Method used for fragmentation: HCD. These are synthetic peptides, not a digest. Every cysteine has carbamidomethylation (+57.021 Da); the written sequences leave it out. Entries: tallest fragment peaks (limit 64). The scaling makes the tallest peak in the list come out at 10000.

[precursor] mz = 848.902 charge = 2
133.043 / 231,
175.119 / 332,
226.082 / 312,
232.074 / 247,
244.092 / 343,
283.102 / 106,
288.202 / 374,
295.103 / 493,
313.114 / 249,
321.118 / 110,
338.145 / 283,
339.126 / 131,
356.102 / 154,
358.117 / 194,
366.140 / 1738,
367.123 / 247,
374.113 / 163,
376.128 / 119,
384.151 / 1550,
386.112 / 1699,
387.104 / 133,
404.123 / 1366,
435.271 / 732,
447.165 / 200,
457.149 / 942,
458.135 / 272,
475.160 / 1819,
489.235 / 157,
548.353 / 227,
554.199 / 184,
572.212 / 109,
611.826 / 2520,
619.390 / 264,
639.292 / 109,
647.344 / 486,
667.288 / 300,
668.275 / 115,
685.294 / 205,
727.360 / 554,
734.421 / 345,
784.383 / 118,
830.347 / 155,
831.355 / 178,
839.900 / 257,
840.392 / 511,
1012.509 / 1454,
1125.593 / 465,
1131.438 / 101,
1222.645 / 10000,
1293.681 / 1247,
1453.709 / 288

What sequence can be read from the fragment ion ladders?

Precursor record: m/z 848.902 | charge 2+ | neutral mass 1695.789 Da.

y ladder, read from the C-terminal end, beginning with water plus a proton (19.018):
y1 175.119: +156.101 = R
y2 288.202: +113.083 = L/I
y3 435.271: +147.069 = F
y4 548.353: +113.082 = L/I
y5 619.390: +71.037 = A
y6 734.421: +115.031 = D
y8 1012.509: +278.088 = a gap consistent with D + Y, or M + M(+15.99)
y9 1125.593: +113.084 = L/I
y10 1222.645: +97.052 = P
y11 1293.681: +71.036 = A
y12 1453.709: +160.028 = C(+57.02)
Remaining mass between the last y ion and MH+: 243.09 = a gap consistent with D + Q, or E + N, or G + W

We read the b series from the N-terminus, starting from a proton (1.007):
b2 244.092: +243.085 = a gap consistent with D + Q, or E + N, or G + W
b3 404.123: +160.031 = C(+57.02)
b4 475.160: +71.037 = A
b5 572.212: +97.052 = P
b6 685.294: +113.082 = L/I

From these steps alone: <243.085>CAPL<278.088>DALFLR. L = Leu or Ile.

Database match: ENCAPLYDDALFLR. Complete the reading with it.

EN accounts for the 243.085 gap (calc. 243.086).
YD accounts for the 278.088 gap (calc. 278.090).
Its calculated mass is 1695.793 Da, and the precursor gives 1695.789.

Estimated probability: 99%
Fragment assignments: 175.12: y1, 288.20: y2, 435.27: y3, 548.35: y4, 619.39: y5, 734.42: y6, 1012.51: y8, 1125.59: y9, 1222.65: y10, 611.83: y10^2, 1293.68: y11, 647.34: y11^2, 1453.71: y12, 727.36: y12^2, 784.38: y13^2, 244.09: b2, 404.12: b3, 475.16: b4, 572.21: b5, 685.29: b6, 226.08: b2-H2O, 386.11: b3-H2O, 457.15: b4-H2O, 458.14: b4-NH3, 554.20: b5-H2O, 667.29: b6-H2O, 668.28: b6-NH3, 830.35: b7-H2O, 1131.44: b10-H2O, 376.13: a3, 447.17: a4, 839.90: prec-H2O^2, 840.39: prec-NH3^2, 232.07: internal CA, 489.24: internal PLYD, 133.04: immonium C(cam)